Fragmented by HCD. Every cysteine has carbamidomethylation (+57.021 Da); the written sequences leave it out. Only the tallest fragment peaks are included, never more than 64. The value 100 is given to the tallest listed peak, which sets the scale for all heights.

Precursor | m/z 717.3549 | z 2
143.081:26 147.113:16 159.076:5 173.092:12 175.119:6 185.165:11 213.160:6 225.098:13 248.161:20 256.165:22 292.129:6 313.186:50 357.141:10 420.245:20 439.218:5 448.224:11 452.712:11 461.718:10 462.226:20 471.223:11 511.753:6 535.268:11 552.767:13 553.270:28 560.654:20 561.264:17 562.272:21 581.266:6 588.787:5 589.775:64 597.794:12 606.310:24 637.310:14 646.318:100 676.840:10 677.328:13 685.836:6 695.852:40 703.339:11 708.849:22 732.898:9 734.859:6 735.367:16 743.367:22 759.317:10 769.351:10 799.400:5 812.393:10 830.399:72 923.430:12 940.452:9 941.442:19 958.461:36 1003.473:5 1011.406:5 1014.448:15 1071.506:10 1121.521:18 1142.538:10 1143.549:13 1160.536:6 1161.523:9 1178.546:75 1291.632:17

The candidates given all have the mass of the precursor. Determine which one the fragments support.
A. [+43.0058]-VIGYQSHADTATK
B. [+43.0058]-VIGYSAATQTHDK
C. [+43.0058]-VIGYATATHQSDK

Answer: A
Number of matched b and y ions: 17 for A, 11 for B and 11 for C.

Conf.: firm
Peak labels:
143.081	b1
147.113	y1
173.092	int TA
225.098	int SH
248.161	y2
256.165	b2
292.129	int YQ
313.186	b3
420.245	y4
471.223	y9-NH3++
535.268	y5
561.264	y10++
581.266	y11-NH3++
589.775	y11++
606.310	y6
637.310	y12-H2O++
646.318	y12++
743.367	y7
812.393	y8-H2O
830.399	y8
940.452	y9-H2O
958.461	y9
1121.521	y10
1160.536	y11-H2O
1161.523	y11-NH3
1178.546	y11
1291.632	y12